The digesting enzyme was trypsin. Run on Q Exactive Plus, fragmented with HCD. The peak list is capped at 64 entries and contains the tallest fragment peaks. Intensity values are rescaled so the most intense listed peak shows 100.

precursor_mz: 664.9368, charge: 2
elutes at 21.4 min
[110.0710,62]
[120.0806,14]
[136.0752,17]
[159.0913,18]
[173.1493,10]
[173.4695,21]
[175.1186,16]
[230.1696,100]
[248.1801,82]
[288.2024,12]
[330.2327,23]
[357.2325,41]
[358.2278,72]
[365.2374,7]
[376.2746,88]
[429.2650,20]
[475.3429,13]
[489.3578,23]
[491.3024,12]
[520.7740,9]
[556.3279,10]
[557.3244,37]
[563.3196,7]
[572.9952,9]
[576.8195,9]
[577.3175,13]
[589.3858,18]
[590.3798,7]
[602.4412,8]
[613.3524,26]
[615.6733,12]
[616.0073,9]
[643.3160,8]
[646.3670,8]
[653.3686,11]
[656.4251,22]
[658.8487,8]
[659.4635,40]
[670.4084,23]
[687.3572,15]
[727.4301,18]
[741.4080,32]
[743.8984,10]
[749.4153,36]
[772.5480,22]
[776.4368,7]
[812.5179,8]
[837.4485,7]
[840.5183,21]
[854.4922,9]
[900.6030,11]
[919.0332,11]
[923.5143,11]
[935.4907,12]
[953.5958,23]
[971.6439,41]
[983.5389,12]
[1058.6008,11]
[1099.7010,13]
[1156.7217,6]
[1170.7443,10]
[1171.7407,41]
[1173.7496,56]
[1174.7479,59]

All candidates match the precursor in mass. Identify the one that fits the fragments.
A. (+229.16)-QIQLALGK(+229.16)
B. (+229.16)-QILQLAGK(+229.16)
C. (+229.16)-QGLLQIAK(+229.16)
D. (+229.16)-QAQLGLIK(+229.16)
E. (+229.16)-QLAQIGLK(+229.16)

(+229.16)-QAQLGLIK(+229.16), candidate D. Matched b and y ions stand at 4 for A, 4 for B, 4 for C, 15 for D and 9 for E.

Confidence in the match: almost certain
Peak labels: 230.1696 intact tag | 330.2327 y4^2+ | 358.2278 b1 | 376.2746 y1 | 429.2650 b2 | 489.3578 y2 | 557.3244 b3 | 602.4412 y3 | 656.4251 precursor-17^2+ | 659.4635 y4 | 670.4084 b4 | 727.4301 b5 | 772.5480 y5 | 812.5179 a6 | 840.5183 b6 | 900.6030 y6 | 953.5958 b7 | 971.6439 y7